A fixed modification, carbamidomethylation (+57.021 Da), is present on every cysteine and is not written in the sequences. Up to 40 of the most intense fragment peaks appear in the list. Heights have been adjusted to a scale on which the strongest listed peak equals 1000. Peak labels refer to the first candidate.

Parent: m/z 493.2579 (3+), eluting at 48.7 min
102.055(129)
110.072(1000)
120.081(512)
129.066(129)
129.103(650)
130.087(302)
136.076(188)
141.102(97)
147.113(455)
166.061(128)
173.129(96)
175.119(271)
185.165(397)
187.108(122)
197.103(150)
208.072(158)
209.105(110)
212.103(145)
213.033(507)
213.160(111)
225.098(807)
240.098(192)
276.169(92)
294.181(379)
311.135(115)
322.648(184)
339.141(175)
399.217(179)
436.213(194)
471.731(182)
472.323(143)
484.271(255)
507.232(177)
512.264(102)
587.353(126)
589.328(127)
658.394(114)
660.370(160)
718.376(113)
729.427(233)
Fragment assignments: 147.113 [y1] | 294.181 [y2] | 225.098 [b2] | 339.141 [b3] | 507.232 [b5] | 322.648 [b6++] | 436.213 [b8++] | 471.731 [b9++] | 129.103 [y1-H2O] | 130.087 [y1-NH3] | 276.169 [y2-H2O] | 718.376 [y6-NH3] | 197.103 [a2] | 209.105 [int AH] | 212.103 [int NP] | 102.055 [imm. E] | 110.072 [imm. H] | 120.081 [imm. F]
Plausible peptides:
1. SHNPAHVQALEFK - 0.99
Modifications: none; Calculated mass: 1476.7474 Da; Mass error: +3.0 ppm; Share of listed intensity explained: 59%; Bond coverage: 8 of 12; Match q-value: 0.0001; Stretches of unproven order: S1-H2, P4-A5, V7-Q8, L10-E11

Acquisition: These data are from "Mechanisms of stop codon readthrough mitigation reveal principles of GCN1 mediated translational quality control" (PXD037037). Organisms in this study: Caenorhabditis elegans and Homo sapiens. Enzyme: trypsin. Fragmentation was carried out by HCD, with Q Exactive HF as the instrument.